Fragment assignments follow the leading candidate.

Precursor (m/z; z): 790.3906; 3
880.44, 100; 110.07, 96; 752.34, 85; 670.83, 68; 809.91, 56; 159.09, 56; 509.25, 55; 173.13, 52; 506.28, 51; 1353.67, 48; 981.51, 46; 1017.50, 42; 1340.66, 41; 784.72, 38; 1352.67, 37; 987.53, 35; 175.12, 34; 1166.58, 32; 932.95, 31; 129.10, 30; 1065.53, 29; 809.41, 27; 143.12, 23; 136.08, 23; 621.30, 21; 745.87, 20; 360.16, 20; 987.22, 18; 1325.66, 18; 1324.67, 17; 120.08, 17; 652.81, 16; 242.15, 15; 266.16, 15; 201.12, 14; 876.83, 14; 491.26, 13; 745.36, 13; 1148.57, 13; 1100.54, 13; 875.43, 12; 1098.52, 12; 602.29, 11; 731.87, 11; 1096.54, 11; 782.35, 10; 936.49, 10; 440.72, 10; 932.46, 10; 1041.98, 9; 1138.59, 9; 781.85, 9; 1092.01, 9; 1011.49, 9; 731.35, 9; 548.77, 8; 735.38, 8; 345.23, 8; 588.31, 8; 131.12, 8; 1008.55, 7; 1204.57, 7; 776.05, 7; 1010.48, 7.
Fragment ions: [(175.12, "y1"), (506.28, "y4"), (621.30, "y5"), (752.34, "y6"), (880.44, "y7"), (440.72, "y7(2+)"), (1017.50, "y8"), (509.25, "y8(2+)"), (602.29, "y9(2+)"), (652.81, "y10(2+)"), (936.49, "b8"), (1065.53, "b9"), (1166.58, "b10"), (1352.67, "b11"), (745.36, "b12(2+)"), (809.41, "b13(2+)"), (932.46, "b15(2+)"), (1148.57, "b10-18"), (143.12, "a2"), (1138.59, "a10"), (1324.67, "a11"), (784.72, "parent-17(3+)"), (266.16, "HK internal"), (110.07, "H immonium"), (120.08, "F immonium"), (136.08, "Y immonium"), (159.09, "W immonium"), (745.87, "b12(2+) isotope"), (1325.66, "a11 isotope"), (1353.67, "b11 isotope")]
What it could be:
#1 GIYGREIFETWHKMDSMIR - 0.99
Molecular formula: C106H161N29O29S2; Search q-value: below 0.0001; Source protein: L-threonine 3-dehydrogenase (tdh, B2UMC7); Position in protein: 288-306; Protein's organism: Akkermansia muciniphila

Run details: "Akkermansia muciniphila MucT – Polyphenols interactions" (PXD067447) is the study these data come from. The sample under study is from Akkermansia muciniphila ATCC BAA-835. Sample details: strain: MucT (ATCC BAA-835); material: cells; medium: basal medium; treatment: vehicle control; time: 21 h. Protease for the digest: trypsin. Instrument used: Orbitrap Exploris 480. Fragmentation used: HCD.